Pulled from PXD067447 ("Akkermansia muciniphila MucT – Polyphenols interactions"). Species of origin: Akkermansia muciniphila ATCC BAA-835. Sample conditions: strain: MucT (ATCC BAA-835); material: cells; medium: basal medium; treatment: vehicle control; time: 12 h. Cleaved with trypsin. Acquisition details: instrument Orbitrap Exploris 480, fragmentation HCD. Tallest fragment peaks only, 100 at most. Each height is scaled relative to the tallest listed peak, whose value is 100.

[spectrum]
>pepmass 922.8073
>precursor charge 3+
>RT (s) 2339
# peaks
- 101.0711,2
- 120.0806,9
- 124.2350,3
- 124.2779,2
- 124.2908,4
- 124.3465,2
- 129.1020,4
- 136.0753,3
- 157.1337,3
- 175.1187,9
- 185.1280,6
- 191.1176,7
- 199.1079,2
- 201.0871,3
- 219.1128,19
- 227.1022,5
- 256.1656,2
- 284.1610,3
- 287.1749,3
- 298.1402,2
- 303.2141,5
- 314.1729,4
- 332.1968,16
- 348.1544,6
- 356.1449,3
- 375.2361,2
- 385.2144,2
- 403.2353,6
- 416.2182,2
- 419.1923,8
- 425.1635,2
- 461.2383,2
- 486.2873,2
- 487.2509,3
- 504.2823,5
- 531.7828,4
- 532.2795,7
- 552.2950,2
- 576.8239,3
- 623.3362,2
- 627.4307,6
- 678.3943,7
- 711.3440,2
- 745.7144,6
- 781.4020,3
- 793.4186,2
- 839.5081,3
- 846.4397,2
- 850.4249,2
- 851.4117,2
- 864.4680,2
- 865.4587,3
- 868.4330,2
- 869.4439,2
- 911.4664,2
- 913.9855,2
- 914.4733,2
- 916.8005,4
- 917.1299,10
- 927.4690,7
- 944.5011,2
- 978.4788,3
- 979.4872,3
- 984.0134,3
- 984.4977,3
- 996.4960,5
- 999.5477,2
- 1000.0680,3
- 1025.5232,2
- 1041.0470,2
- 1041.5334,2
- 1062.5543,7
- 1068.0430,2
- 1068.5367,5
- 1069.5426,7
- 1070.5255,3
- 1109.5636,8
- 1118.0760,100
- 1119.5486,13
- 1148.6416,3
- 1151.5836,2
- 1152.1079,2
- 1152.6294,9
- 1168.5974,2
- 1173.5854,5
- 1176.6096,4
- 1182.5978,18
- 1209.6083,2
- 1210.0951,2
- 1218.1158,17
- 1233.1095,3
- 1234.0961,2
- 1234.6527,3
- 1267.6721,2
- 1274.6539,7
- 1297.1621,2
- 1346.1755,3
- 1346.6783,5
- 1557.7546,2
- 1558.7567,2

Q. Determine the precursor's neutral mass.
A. M = (m/z − 1.00728) × 3 = 2765.400 Da.

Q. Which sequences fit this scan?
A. FALAEPGNIYNRLMNPTADVFEKR
Reliability: 99%

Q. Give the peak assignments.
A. [(120.0806, "immonium F"), (136.0753, "immonium Y"), (157.1337, "int. AL-CO"), (175.1187, "y1"), (185.1280, "int. AL"), (191.1176, "a2"), (199.1079, "int. PT"), (201.0871, "int. AE"), (219.1128, "b2"), (227.1022, "int. EP"), (256.1656, "int. ALA"), (298.1402, "int. AEP"), (303.2141, "y2"), (314.1729, "int. LAE"), (332.1968, "b3"), (403.2353, "b4"), (504.2823, "a5"), (531.7828, "y9(2+)"), (532.2795, "b5"), (678.3943, "y5"), (793.4186, "y6"), (846.4397, "y7-H2O"), (864.4680, "y7"), (916.8005, "parent-H2O(3+)"), (917.1299, "parent-NH3(3+)"), (927.4690, "y15(2+)"), (978.4788, "b18-H2O(2+)"), (984.0134, "y16(2+)"), (1041.0470, "y17(2+)"), (1062.5543, "y9"), (1069.5426, "y18(2+)"), (1109.5636, "y19-NH3(2+)"), (1118.0760, "y19(2+)"), (1173.5854, "y20-H2O(2+)"), (1176.6096, "y10"), (1182.5978, "y20(2+)"), (1209.6083, "y21-NH3(2+)"), (1218.1158, "y21(2+)"), (1274.6539, "y22(2+)"), (1346.6783, "b12")]
Probable second peptide in the scan: LGMHLAGTSQPEESISYFDEILDPSEPDPVRKK [z=4] - b5 552.2950, b6 623.3362, y5 627.4307, b8 781.4020, y7 839.5081, b9 868.4330, b10 996.4960, y11 1267.6721